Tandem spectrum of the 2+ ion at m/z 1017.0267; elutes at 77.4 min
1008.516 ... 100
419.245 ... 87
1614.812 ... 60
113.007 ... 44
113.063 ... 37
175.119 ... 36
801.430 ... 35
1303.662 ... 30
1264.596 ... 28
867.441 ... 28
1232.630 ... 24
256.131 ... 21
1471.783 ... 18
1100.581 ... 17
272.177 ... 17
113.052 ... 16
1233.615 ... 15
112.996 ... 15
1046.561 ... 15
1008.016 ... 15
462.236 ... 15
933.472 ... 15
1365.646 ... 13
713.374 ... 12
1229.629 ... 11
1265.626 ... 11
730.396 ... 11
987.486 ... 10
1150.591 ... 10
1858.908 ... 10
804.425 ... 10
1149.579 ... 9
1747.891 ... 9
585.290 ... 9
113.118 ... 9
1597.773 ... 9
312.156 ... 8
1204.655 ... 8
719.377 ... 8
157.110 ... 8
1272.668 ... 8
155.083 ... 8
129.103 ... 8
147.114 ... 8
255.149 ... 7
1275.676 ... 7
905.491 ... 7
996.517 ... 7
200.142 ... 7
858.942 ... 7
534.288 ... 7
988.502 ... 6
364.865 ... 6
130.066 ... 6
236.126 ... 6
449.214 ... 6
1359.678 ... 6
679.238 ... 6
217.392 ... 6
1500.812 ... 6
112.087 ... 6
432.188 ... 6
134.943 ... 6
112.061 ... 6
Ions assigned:
112.087 imm. R-NH3
157.110 y1-H2O
175.119 y1
312.156 internal PVD
419.245 y3
432.188 b3-NH3
449.214 b3
713.374 y6-NH3
730.396 y6
801.430 y7
804.425 b6
933.472 b7
987.486 y9
1008.016 p-H2O^2
1008.516 p-NH3^2
1046.561 b8
1100.581 y10
1229.629 y11
1232.630 b10
1303.662 b11
1597.773 b14-NH3
1614.812 b14
1747.891 y15
1858.908 b16
Ranked matches:
- REYLLEELGEAPVDLMR - 99%
Modifications: none
Formula: C89H145N23O29S
Share of listed intensity explained: 54%
Bond coverage: 9 of 16
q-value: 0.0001
Source protein: D-lactate dehydrogenase [cytochrome] 1, mitochondrial (DLD1, P32891)
Residues: 541-557
Organism: Saccharomyces cerevisiae

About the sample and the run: The analysed material came from Saccharomyces cerevisiae. Proteolysis: trypsin. Dissociation method: HCD.